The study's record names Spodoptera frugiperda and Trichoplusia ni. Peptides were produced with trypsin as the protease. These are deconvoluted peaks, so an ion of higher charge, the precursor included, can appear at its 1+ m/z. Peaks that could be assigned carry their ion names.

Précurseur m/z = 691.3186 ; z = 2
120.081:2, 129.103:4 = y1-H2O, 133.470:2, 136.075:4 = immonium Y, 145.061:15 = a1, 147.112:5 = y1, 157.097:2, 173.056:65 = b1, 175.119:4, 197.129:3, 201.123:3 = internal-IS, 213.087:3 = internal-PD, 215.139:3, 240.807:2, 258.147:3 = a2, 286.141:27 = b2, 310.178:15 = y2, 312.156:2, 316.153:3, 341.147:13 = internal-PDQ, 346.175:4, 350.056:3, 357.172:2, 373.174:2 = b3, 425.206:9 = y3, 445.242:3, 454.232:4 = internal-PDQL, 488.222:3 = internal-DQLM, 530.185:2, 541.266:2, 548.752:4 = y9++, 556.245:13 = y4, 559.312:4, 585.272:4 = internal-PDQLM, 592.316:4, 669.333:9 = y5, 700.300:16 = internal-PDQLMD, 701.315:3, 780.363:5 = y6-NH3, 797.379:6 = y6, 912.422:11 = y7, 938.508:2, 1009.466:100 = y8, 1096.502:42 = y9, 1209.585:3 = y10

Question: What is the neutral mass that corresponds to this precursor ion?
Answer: With 1.00728 as the proton mass, (m/z − 1.00728) × 2 = 1380.623 Da.

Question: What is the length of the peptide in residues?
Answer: 11 residues in total.

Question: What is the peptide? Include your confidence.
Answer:
1) [+43.0058]-EISPDQLMDYK, probability 0.90

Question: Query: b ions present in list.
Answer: b1, b2 and b3.

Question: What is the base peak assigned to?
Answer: The peak at m/z 1009.466 comes from y8, that is, the last 8 residues (PDQLMDYK), charge 1+.